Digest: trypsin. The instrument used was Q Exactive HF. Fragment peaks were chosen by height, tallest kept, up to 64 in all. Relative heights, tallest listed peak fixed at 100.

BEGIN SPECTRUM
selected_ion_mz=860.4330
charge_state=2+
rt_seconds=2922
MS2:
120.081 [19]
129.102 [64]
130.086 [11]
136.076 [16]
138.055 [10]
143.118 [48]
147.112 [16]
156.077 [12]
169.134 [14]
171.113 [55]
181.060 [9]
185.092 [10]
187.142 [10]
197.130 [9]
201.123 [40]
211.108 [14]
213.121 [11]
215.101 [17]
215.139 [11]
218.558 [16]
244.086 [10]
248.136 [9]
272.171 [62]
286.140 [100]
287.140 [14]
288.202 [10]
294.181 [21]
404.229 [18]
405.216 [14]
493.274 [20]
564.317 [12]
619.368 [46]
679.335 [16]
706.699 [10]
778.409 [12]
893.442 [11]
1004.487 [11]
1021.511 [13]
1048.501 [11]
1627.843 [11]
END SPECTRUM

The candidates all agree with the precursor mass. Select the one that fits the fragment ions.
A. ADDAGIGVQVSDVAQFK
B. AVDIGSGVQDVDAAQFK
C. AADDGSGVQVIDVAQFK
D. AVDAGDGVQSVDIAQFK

Answer: B
Matches (b and y ions) = 4 for A, 10 for B, 3 for C and 5 for D.

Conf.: 99%
Peak assignments: y1 (147.112), y2 (294.181), y4 (493.274), y5 (564.317), y6 (679.335), y7 (778.409), y8 (893.442), y9 (1021.511), b2 (171.113), b3 (286.140), y1-H2O (129.102), y1-NH3 (130.086), y3-H2O (404.229), y3-NH3 (405.216), y9-NH3 (1004.487), a2 (143.118), int VD (215.101), imm. F (120.081)